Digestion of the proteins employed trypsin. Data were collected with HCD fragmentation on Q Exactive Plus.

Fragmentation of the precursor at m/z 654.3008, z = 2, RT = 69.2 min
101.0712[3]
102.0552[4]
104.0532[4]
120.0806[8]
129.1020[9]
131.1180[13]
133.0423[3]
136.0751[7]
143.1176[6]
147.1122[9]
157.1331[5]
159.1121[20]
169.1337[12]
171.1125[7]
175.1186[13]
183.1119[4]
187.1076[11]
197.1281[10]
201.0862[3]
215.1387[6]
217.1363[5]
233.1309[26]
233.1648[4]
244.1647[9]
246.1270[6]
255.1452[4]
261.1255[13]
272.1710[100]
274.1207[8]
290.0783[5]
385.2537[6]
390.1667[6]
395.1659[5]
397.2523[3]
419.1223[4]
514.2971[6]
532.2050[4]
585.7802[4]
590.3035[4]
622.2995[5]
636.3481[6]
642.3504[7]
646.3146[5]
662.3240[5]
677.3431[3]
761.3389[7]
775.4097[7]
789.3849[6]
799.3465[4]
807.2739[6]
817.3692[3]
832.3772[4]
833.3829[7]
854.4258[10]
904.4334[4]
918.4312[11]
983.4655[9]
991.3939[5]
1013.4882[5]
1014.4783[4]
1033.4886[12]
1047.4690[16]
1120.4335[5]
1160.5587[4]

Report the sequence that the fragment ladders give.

In neutral form, the 2+ precursor at m/z 654.3008 has a mass of 1306.587 Da.

y ladder as read from the C-terminus, with water plus a proton (19.018) as the base:
y1 175.1186: +156.1008 = R
y2 272.1710: +97.0524 = P
y3 385.2537: +113.0827 = L/I
y4 514.2971: +129.0434 = E
y5 642.3504: +128.0533 = Q
y6 789.3849: +147.0345 = M(+15.99)
y7 918.4312: +129.0463 = E
y8 1047.4690: +129.0378 = E
y9 1160.5587: +113.0897 = L/I
The gap from the last y ion to the whole peptide (MH+) is 147.04, which corresponds to M(+15.99)

b-ion series, N-terminus onward, starting at 1.007 (a proton):
b2 261.1255: +260.1182 = a mass that would fit L/I + M(+15.99), or P + Y
b3 390.1667: +129.0412 = E

So the match is M[+15.9949]LEEM[+15.9949]QEIPR, and its mass works out to 1306.590 Da. Note that the steps do not separate L from I.

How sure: 99%
Ions assigned: 175.1186 is y(1); 272.1710 is y(2); 385.2537 is y(3); 514.2971 is y(4); 642.3504 is y(5); 789.3849 is y(6); 918.4312 is y(7); 1047.4690 is y(8); 1160.5587 is y(9); 261.1255 is b(2); 390.1667 is b(3); 255.1452 is y(2)-NH3; 197.1281 is b(2)-CH4SO; 233.1309 is a(2); 622.2995 is precursor-CH4SO 2+; 101.0712 is immonium Q; 102.0552 is immonium E; 104.0532 is immonium M